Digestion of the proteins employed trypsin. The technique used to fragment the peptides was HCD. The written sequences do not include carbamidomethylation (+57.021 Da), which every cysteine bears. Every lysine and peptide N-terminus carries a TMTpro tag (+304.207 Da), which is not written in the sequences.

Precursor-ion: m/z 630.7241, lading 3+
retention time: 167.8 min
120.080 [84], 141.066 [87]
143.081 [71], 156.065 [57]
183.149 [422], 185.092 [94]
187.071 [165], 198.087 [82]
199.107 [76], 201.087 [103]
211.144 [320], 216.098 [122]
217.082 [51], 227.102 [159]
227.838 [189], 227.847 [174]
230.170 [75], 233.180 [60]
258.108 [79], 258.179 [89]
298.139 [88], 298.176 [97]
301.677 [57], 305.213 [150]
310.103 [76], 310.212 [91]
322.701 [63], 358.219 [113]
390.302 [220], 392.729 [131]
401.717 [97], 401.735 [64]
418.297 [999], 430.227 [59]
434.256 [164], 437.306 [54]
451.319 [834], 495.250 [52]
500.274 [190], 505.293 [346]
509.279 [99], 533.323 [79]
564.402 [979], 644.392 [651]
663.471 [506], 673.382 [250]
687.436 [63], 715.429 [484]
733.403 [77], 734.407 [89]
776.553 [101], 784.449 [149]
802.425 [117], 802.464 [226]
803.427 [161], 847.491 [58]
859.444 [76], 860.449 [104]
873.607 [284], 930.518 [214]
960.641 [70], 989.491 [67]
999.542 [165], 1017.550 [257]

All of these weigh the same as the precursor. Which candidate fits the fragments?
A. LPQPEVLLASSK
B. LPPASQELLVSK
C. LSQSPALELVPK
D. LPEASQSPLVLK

D: LPEASQSPLVLK.

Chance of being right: 99%
Matched peaks: 183.149 [int PL-28] | 185.092 [int SP] | 198.087 [int SQ-18] | 199.107 [int PE-28] | 201.087 [int EA] | 211.144 [int PL] | 216.098 [int SQ] | 227.102 [int PE] | 298.139 [int PEA] | 298.176 [int SPL] | 305.213 [whole tag] | 310.212 [int PLV] | 390.302 [a1] | 418.297 [b1] | 437.306 [y5^2] | 451.319 [y1] | 564.402 [y2] | 644.392 [b3] | 663.471 [y3] | 687.436 [a4] | 715.429 [b4] | 776.553 [y4] | 784.449 [b5-18] | 802.464 [b5] | 873.607 [y5] | 930.518 [b6] | 960.641 [y6] | 999.542 [b7-18] | 1017.550 [b7]